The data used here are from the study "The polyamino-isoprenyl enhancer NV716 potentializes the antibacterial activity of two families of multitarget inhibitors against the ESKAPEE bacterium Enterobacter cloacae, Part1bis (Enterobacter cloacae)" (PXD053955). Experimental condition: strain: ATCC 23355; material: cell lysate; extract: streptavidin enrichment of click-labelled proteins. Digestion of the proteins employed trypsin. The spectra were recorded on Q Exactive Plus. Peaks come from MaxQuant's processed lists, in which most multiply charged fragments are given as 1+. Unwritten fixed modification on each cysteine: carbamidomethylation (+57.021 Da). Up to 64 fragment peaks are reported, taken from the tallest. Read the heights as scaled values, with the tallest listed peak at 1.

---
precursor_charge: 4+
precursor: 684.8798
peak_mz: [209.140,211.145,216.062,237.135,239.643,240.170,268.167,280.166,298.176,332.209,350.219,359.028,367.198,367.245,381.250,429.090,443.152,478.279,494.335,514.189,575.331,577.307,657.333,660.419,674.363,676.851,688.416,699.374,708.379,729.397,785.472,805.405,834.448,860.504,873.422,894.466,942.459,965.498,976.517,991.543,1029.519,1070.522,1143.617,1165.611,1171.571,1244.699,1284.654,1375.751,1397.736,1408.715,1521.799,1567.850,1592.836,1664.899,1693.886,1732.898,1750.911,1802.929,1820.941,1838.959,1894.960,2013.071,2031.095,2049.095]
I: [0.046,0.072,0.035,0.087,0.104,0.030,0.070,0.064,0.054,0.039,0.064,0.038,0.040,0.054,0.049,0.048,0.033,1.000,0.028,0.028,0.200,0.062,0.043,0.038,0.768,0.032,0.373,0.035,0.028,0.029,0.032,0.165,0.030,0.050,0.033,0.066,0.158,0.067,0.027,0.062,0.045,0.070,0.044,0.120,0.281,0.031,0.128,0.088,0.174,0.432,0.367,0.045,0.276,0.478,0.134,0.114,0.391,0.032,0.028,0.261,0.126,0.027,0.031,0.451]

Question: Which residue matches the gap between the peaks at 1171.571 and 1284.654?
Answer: Delta = 113.083; match: leucine or isoleucine (L/I) (residue mass 113.084).

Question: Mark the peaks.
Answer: [(577.31, "y5+"), (674.36, "y6+"), (805.41, "y7+"), (942.46, "y8+"), (1070.52, "y9+"), (1171.57, "y10+"), (1284.65, "y11+"), (1397.74, "y12+"), (699.37, "y12++"), (1567.85, "y14+"), (1664.90, "y15+"), (1838.96, "y17+"), (2049.10, "y19+"), (237.14, "b2+"), (350.22, "b3+"), (478.28, "b4+"), (239.64, "b4++"), (575.33, "b5+"), (688.42, "b6+"), (785.47, "b7+"), (657.33, "y6-NH3+"), (1820.94, "y17-H2O+"), (2031.10, "y19-H2O+"), (332.21, "b3-H2O+"), (209.14, "a2+"), (660.42, "a6+"), (211.15, "int. PL"), (268.17, "int. PGI"), (280.17, "int. PLS-H2O"), (298.18, "int. PLS"), (381.25, "int. PGIL"), (494.34, "int. PGILI")]

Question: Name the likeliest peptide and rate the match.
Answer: HVLQPLPLSSPGILITQHMPPGFTR - 99%

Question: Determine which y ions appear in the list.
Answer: y5, y6, y7, y8, y9, y10, y11, y12, y14, y15, y17 and y19.

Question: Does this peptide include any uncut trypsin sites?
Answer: No, none.

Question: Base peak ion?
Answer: The peak at m/z 478.279 comes from b4+, that is, the first 4 residues (HVLQ), charge 1+.

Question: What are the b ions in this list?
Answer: b2, b3, b4, b5, b6 and b7.